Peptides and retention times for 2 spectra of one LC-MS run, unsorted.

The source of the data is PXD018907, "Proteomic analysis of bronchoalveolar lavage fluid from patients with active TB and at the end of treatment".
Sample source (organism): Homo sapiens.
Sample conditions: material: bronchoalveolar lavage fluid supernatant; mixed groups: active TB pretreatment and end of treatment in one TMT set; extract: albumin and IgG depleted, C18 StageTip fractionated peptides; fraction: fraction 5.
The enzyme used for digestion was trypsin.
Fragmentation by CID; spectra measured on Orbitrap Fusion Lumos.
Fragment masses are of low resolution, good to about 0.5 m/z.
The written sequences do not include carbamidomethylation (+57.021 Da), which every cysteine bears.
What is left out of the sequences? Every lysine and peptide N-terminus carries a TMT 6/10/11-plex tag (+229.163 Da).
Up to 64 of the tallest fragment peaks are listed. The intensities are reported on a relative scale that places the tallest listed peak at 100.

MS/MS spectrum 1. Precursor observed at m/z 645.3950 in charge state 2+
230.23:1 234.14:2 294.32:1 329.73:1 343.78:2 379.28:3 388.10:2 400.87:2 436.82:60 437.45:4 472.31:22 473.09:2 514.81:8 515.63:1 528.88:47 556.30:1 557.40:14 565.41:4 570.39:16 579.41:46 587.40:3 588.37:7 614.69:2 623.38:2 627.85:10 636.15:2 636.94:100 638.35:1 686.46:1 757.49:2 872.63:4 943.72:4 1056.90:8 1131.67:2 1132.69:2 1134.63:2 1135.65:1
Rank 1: KVADALTN (confidence 99%)
Peaks accounted for: y2 at 234.14 | b4(2+) at 436.82 | b5(2+) at 472.31 | b6(2+) at 528.88 | b7-18(2+) at 570.39 | b7(2+) at 579.41 | b4 at 872.63 | b5 at 943.72 | b6 at 1056.90
tR = 52.3 min

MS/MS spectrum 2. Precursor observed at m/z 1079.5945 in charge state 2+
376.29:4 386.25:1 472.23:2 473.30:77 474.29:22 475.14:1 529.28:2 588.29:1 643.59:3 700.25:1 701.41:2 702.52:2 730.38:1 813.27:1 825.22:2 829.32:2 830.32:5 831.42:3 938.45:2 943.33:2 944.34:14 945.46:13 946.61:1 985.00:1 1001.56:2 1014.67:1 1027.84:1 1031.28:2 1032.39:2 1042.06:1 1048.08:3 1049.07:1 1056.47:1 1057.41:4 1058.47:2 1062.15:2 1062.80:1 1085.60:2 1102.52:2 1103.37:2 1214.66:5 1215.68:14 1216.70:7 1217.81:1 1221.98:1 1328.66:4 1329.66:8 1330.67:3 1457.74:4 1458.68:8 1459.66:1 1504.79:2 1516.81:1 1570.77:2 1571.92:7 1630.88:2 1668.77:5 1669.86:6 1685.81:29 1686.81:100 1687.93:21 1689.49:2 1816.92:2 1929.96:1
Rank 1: LWNGEDSALLELDPK (confidence 99%)
Peaks accounted for: y1 at 376.29 | y2 at 473.30 | y2 isotope at 474.29 | y4 at 701.41 | b5 at 829.32 | y5 at 830.32 | y5 isotope at 831.42 | y6 at 943.33 | b6 at 944.34 | b8 at 1102.52 | b8 isotope at 1103.37 | y9 at 1214.66 | b9 at 1215.68 | b9 isotope at 1216.70 | b10 at 1328.66 | y10 at 1329.66 | y10 isotope at 1330.67 | b11 at 1457.74 | y11 at 1458.68 | y11 isotope at 1459.66 | b13-17 at 1668.77 | b13-17 isotope at 1669.86 | b13 at 1685.81
tR = 99.4 min